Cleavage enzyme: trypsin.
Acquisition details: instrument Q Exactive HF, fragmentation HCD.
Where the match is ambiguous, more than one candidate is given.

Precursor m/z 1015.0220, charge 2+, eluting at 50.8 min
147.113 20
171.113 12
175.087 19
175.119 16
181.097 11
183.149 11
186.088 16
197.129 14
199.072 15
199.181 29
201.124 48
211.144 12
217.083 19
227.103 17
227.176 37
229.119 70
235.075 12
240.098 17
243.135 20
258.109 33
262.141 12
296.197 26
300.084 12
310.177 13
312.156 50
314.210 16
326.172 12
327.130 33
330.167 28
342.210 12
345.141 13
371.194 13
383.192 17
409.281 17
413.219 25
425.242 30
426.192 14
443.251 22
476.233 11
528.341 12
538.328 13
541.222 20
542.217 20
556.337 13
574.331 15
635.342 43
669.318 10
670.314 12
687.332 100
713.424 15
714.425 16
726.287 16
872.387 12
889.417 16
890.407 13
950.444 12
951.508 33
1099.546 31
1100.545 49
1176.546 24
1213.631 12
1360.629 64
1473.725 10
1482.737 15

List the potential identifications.
1. LLESLLPSPEGEEPVEYK, 98%

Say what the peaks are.
* 147.113 = y1+
* 199.181 = a2+
* 227.176 = b2+
* 296.197 = int. SLL-H2O
* 310.177 = y2+
* 312.156 = int. LES-H2O
* 314.210 = int. SLL
* 326.172 = int. EPV
* 330.167 = int. LES
* 425.242 = b4-H2O+
* 443.251 = b4+
* 528.341 = a5+
* 538.328 = b5-H2O+
* 556.337 = b5+
* 635.342 = y5+
* 950.444 = y8+
* 1176.546 = y10+
* 1360.629 = y12+
* 1473.725 = y13+

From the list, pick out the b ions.
b2, b4 and b5.

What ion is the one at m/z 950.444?
m/z 950.444 represents y8+, namely the last 8 residues (GEEPVEYK), charge 1+.

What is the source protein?
Integrin subunit alpha 5 (SLC45A1, A0ABI7ZWH9), residues 173 to 190.